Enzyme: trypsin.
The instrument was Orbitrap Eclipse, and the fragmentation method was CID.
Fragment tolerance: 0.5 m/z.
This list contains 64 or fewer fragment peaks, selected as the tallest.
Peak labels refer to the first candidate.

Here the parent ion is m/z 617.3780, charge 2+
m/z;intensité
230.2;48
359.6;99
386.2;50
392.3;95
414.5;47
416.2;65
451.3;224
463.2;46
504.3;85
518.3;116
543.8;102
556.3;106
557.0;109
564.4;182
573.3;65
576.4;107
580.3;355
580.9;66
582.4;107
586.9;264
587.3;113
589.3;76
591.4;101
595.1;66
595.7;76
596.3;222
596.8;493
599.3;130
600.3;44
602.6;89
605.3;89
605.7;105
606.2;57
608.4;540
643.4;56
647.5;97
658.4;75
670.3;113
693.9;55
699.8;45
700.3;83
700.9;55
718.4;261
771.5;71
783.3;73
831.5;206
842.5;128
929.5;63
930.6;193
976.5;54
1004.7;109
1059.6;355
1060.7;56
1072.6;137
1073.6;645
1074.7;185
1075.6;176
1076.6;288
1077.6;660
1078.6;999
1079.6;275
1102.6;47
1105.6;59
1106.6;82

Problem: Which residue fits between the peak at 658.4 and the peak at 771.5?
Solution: Spacing 113.1 -> leucine or isoleucine (L/I), residue mass 113.1.

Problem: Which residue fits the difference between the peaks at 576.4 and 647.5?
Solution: Gap 71.1: alanine (A), residue mass 71.0.

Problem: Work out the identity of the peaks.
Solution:
mz,ion
587.3,y(5)
658.4,y(6)
771.5,y(7)
842.5,y(8)
392.3,b(1)
463.2,b(2)
576.4,b(3)
647.5,b(4)
718.4,b(5)
831.5,b(6)
930.6,b(7)
1059.6,b(8)
608.4,precursor-H2O²⁺
1060.7,b(8) isotope

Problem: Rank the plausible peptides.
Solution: (tmtpro)-SALAALVER, 99%

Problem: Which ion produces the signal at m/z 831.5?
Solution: Ion: b(6). m/z: 831.5. Corresponds to the first 6 residues (SALAAL), charge 1+.

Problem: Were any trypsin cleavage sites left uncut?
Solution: None present.

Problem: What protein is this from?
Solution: cAMP-binding proteins-catabolite gene activator and regulatory subunit of cAMP-dependent protein kinase (KY5_2744, A0A291Q809), residues 180 to 188.

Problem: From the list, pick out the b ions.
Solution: b1, b2, b3, b4, b5, b6, b7 and b8.